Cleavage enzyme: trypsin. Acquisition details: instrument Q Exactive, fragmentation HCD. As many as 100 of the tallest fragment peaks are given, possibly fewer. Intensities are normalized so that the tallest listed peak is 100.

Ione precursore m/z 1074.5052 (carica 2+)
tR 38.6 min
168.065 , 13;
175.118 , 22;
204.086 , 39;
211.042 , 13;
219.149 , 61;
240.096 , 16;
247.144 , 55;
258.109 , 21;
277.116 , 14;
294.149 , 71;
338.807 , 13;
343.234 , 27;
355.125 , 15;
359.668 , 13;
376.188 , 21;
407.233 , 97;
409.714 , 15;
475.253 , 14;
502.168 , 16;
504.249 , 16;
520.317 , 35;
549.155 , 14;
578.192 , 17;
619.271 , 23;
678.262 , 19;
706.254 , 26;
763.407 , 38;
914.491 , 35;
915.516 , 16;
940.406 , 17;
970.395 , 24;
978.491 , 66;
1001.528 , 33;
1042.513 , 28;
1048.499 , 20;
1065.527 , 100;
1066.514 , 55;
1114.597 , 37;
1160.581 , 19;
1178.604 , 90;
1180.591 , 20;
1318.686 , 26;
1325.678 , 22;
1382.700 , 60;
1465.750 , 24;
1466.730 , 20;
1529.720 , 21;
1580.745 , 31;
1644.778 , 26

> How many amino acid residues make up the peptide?
Residue count: 18.

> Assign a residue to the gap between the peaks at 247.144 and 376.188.
The gap is 129.044, which matches glutamate (E), residue mass 129.043.

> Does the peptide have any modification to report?
Yes, oxidation on M6 and oxidation on M17.

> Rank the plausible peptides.
VFEQDM[+15.9949]GFLSSQNEILM[+15.9949]K [confident]

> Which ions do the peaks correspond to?
- 294.149: y(2)
- 407.233: y(3)
- 520.317: y(4)
- 763.407: y(6)
- 978.491: y(8)
- 1065.527: y(9)
- 1178.604: y(10)
- 1325.678: y(11)
- 1382.700: y(12)
- 1529.720: y(13)
- 1644.778: y(14)
- 247.144: b(2)
- 376.188: b(3)
- 504.249: b(4)
- 619.271: b(5)
- 970.395: b(8)
- 343.234: y(3)-CH4SO
- 914.491: y(8)-CH4SO
- 1001.528: y(9)-CH4SO
- 1048.499: y(9)-NH3
- 219.149: a(2)
- 240.096: int EQ-H2O
- 258.109: int EQ

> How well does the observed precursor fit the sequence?
Calculated m/z: 1074.5030; error: +2.0 ppm.

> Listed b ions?
b2, b3, b4, b5 and b8.